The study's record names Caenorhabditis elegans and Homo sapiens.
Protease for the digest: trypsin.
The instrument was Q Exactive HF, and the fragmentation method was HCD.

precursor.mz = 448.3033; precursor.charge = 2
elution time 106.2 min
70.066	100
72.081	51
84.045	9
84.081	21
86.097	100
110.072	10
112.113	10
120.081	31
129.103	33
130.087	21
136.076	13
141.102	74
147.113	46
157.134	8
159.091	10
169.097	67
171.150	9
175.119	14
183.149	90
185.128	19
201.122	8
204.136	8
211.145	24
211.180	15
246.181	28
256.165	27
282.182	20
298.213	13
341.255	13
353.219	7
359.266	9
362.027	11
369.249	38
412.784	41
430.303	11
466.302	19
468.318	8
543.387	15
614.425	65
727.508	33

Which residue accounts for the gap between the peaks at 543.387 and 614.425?
Taking the difference yields 71.038, in agreement with alanine (A), residue mass 71.037.

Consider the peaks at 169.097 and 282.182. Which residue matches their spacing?
They sit 113.085 apart, and that matches leucine or isoleucine (L/I) (residue mass 113.084).

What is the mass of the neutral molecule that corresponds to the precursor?
894.592 Da, calculated as (m/z − 1.00728) × 2.

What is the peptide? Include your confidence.
APIALAIVK
Estimated confidence: high

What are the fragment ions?
imm P 70.066
imm V 72.081
imm K-NH3 84.081
imm L/I 86.097
y1-H2O+ 129.103
y1-NH3+ 130.087
a2+ 141.102
y1+ 147.113
IA-CO internal 157.134
b2+ 169.097
PI-CO internal 183.149
IA internal 185.128
PI internal 211.145
y2+ 246.181
ALA internal 256.165
b3+ 282.182
IAL internal 298.213
y3-H2O+ 341.255
b4+ 353.219
y3+ 359.266
IALA internal 369.249
y8++ 412.784
y4+ 430.303
b5+ 466.302
y5+ 543.387
y6+ 614.425
y7+ 727.508

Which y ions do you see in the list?
y1, y2, y3, y4, y5, y6, y7 and y8.